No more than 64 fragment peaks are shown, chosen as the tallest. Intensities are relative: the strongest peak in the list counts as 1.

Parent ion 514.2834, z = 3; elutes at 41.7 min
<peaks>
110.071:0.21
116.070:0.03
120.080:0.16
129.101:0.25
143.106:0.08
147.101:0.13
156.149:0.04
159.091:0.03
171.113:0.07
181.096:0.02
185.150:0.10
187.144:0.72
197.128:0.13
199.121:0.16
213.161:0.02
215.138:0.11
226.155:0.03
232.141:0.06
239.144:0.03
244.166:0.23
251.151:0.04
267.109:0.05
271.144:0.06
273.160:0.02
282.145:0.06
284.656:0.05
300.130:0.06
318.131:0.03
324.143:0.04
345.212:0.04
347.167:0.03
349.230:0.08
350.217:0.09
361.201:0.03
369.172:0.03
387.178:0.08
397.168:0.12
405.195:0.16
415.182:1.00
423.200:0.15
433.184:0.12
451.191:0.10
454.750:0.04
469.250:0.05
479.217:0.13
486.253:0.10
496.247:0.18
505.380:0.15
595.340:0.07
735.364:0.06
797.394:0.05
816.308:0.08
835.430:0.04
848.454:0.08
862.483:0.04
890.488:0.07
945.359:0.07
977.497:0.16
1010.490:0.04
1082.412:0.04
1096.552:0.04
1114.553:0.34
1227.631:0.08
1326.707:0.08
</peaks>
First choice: TIVLHELDQFTPK (firm, 99%)
Theoretical neutral mass: 1539.8297 Da
Error: -0.9 ppm
Explained intensity: 40%
Backbone bonds with an ion: 8 of 12
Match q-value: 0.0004
Explained peaks: Imm-H = 110.071 | Imm-F = 120.080 | y1-H2O = 129.101 | a2 = 187.144 | b2-H2O = 197.128 | b2 = 215.138 | y2-H2O = 226.155 | y2 = 244.166 | y3 = 345.212 | int VLH = 350.217 | y6 = 735.364 | y7 = 848.454 | y8 = 977.497 | y9-H2O = 1096.552 | y9 = 1114.553 | y10 = 1227.631 | y11 = 1326.707

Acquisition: Protease: trypsin.